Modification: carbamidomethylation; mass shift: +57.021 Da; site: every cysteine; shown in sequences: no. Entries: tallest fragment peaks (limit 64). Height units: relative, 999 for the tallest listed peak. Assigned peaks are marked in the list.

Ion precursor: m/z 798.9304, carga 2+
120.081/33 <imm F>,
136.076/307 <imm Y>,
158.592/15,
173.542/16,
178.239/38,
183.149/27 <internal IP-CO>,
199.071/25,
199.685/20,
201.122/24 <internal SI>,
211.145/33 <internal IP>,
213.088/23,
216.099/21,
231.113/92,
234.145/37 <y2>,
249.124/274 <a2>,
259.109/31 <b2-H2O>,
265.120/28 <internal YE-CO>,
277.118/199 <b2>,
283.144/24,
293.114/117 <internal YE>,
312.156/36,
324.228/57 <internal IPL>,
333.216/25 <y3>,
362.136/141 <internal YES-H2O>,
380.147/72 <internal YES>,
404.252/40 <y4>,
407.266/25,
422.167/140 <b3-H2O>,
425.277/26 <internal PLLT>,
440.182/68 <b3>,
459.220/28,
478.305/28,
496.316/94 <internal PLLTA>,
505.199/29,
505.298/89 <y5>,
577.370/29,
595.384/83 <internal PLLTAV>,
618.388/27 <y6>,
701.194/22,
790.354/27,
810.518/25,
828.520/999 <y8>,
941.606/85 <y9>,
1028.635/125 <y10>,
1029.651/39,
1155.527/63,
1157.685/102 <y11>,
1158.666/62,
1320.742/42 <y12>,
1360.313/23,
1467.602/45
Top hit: EFYESIPLLTAVSK (0.99)
Molecular formula: C75H117N15O23; Precursor mass error: +1.0 ppm; Matched intensity: 82%; Backbone bonds with an ion: 10 of 13; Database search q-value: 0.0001; Order not fixed by the main ion series: E1-F2, P7-L8, S13-K14

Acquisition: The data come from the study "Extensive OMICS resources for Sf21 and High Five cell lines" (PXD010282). The study covers Spodoptera frugiperda and Trichoplusia ni. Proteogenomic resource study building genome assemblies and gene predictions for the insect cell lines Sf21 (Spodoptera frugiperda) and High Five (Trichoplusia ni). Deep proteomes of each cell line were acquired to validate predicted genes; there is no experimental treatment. Recorded for this sample: strain: High Five; material: cells; extract: tryptic peptides, high pH reversed-phase prefractionated; method: MaxQuant Andromeda peak list, HCD FTMS. The protease here was trypsin. The software merged each recognised isotope cluster into one peak at charge 1.